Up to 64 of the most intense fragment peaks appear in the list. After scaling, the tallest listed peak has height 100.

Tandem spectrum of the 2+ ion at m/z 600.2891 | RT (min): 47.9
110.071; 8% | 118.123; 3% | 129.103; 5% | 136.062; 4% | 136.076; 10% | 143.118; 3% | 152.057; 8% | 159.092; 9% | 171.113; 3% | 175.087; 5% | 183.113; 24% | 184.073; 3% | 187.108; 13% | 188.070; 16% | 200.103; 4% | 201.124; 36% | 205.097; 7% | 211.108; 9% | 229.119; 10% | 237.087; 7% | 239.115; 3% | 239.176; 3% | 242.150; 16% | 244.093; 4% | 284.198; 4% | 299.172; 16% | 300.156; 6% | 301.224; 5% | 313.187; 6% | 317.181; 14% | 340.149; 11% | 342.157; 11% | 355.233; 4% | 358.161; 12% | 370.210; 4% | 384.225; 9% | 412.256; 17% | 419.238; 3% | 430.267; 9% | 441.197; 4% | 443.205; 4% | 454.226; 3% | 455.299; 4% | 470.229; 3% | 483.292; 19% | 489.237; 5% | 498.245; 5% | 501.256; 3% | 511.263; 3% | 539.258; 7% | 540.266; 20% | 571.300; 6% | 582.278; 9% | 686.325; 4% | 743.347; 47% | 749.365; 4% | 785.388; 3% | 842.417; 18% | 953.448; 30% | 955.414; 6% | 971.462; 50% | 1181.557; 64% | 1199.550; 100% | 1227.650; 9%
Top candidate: EVEVGDKTHW (confidence 0.99)
Mods: none
Mass error: +1.5 ppm
From protein: E3 ubiquitin-protein ligase TRIM39 (TRIM39, Q9HCM9)
Fragment matches:
ion	m/z
y1	205.097
y2	342.157
y3	443.205
y4	571.300
y5	686.325
y6	743.347
y7	842.417
y8	971.462
b2	229.119
b3	358.161
b9 2+	498.245
y8-H2O	953.448
b2-H2O	211.108
b3-H2O	340.149
b9-H2O 2+	489.237
a2	201.124
imm. H	110.071
imm. W	159.092

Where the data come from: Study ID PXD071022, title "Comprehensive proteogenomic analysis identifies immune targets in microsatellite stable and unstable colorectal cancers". Organism of origin: Homo sapiens. Recorded for this sample: material: primary tumor tissue (large intestine); clinical group: colorectal adenocarcinoma; extract: HLA class I peptides (W6/32 immunoprecipitation). Digestion protocol: none (no protease). Acquisition instrument: Orbitrap Ascend.